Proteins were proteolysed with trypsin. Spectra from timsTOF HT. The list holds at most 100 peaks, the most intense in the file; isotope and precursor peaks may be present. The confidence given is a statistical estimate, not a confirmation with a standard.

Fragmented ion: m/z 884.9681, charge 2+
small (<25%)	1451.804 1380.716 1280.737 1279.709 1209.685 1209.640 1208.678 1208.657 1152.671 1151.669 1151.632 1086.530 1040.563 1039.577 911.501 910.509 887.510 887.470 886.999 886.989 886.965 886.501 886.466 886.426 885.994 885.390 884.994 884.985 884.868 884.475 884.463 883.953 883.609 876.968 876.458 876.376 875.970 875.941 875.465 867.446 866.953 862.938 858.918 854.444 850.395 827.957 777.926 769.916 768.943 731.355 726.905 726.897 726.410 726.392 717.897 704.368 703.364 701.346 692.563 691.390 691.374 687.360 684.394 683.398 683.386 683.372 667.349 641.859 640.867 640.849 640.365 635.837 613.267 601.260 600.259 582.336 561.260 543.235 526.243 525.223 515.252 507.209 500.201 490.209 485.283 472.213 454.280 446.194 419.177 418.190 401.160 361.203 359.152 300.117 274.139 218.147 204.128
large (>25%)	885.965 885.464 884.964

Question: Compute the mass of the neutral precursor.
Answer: 1767.922 Da = 2 × (m/z − 1.00728).

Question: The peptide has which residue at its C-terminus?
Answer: K (lysine).

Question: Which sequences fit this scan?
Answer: DTTATAGLQNLTQLHGK
Reliability: very strong, 99%

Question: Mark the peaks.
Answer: 274.139: int(TTA) | 300.117: b3-H2O | 454.280: y4 | 472.213: b5-H2O | 490.209: b5 | 543.235: b6-H2O | 561.260: b6 | 582.336: y5 | 600.259: b7-H2O | 601.260: b7-H2O 13C | 640.365: y12++ | 640.867: y12++ 13C | 683.386: y6 | 703.364: a8 | 704.368: a8 13C | 717.897: y14-NH3++ | 726.410: y14++ | 731.355: b8 | 875.970: p-H2O++ | 884.964: p++ | 910.509: y8 | 1086.530: b11 | 1151.669: y10 | 1152.671: y10 13C | 1208.678: y11 | 1209.685: y11 13C | 1279.709: y12 | 1451.804: y14

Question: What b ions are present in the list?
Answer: b5, b6, b8 and b11.